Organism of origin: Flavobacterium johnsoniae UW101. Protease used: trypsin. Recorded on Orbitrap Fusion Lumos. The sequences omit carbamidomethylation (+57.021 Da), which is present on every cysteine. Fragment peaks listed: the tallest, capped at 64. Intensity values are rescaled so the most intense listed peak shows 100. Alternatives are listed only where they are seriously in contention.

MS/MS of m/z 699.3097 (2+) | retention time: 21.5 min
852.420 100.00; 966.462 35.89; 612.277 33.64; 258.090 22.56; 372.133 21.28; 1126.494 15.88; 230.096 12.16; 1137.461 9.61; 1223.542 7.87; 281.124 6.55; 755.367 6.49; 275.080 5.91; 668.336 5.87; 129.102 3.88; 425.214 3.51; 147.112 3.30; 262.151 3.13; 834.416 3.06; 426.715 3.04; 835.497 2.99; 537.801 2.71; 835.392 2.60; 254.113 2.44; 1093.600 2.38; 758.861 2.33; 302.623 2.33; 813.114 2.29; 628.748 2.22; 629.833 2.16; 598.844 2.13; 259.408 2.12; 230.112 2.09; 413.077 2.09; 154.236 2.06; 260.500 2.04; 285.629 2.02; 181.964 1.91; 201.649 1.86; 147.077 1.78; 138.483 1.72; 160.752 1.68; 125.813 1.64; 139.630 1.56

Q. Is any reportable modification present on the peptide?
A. No, there is none to report.

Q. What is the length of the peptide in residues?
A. A total of 13 residues.

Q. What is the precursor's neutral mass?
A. Evaluating 2 × (m/z − 1.00728) gives 1396.605 Da.

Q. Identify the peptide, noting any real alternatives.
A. SSPCNPSGSVYSR
Conf.: 99%

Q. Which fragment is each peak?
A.
- 147.077: a2
- 230.096: PC-CO internal
- 254.113: b3-H2O
- 258.090: PC internal
- 262.151: y2
- 275.080: CN internal
- 372.133: PCN internal
- 425.214: y3
- 426.715: y8++
- 612.277: y11++
- 668.336: y6
- 755.367: y7
- 834.416: y8-H2O
- 835.392: y8-NH3
- 852.420: y8
- 966.462: y9
- 1126.494: y10
- 1223.542: y11